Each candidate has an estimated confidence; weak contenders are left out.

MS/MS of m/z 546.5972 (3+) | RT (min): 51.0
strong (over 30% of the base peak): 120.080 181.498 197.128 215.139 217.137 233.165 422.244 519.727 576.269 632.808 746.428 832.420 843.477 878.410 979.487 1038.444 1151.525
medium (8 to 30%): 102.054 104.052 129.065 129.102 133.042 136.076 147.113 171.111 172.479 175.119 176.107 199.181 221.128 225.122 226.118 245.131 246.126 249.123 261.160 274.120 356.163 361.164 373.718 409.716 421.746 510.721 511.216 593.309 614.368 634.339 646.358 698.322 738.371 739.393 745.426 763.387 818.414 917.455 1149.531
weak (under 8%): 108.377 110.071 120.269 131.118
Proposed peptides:
1. EIMLLC[Carbamidomethyl]DEEETKK (prob. 0.99)
Molecular formula: C68H116N16O26S2; Theoretical neutral mass: 1636.7688 Da; Precursor error: +0.6 ppm; Explained intensity: 38%; Bond coverage: 8 of 12; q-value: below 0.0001; Species: Toxoplasma gondii; Measured neutral mass: 1636.770 Da; Order not shown by the fragments: E1-I2, E9-K12
Matched peaks: 1038.444 -> y8, 576.269 -> y9 2+, 878.410 -> y7, 215.139 -> a2, 519.727 -> y8 2+, 1151.525 -> y9, 632.808 -> y10 2+, 129.102 -> y1-H2O, 104.052 -> imm. M, 147.113 -> y1, 763.387 -> y6, 356.163 -> b3-H2O, 698.322 -> y11 2+, 511.216 -> y8-NH3 2+, 634.339 -> y5, 225.122 -> b2-H2O, 510.721 -> y8-H2O 2+, 133.042 -> imm. C(cam), 102.054 -> a1

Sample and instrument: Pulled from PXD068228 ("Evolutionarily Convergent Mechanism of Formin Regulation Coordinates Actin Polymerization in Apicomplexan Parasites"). Organism(s): Toxoplasma gondii ME49. Conditions of this sample: strain: ME49; extract: in-gel tryptic digest. Cleavage enzyme: trypsin. The data come from Orbitrap Eclipse.